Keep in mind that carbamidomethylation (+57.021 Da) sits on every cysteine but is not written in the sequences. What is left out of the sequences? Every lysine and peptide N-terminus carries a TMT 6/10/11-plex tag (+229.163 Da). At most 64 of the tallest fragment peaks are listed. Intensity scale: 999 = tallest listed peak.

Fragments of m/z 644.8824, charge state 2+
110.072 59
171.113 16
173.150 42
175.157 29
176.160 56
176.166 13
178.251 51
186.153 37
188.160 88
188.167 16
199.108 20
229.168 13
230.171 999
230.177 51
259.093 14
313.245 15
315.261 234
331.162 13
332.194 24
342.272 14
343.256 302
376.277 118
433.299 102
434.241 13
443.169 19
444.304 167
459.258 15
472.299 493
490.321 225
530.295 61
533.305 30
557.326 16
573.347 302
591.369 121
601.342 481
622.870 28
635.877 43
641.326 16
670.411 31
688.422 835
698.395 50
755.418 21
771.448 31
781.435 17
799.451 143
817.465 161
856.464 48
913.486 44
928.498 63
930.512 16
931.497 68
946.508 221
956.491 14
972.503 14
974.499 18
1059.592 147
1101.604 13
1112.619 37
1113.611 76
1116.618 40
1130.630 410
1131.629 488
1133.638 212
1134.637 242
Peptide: LEEPTGGK, confident
Theoretical neutral mass: 1287.7440 Da; Matched intensity: 68%; Backbone bonds with an ion: 7 of 7; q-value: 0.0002; Species: Desulfitobacterium hafniense
Matched peaks: 171.113 int. PT-CO; 199.108 int. PT; 230.171 intact tag; 259.093 int. EE; 315.261 a(1); 343.256 b(1); 376.277 y(1); 433.299 y(2); 444.304 a(2); 472.299 b(2); 490.321 y(3); 573.347 a(3); 591.369 y(4); 601.342 b(3); 635.877 parent-H2O^2; 670.411 y(5)-H2O; 688.422 y(5); 698.395 b(4); 771.448 a(5); 781.435 b(5)-H2O; 799.451 b(5); 817.465 y(6); 856.464 b(6); 913.486 b(7); 928.498 y(7)-H2O; 946.508 y(7)

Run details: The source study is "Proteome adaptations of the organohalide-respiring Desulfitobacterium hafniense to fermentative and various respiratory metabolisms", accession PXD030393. In terms of species, the sample is from Desulfitobacterium hafniense DCB-2. Digestion protease: trypsin. MS2 spectra: HCD, acquired on Orbitrap Fusion Lumos.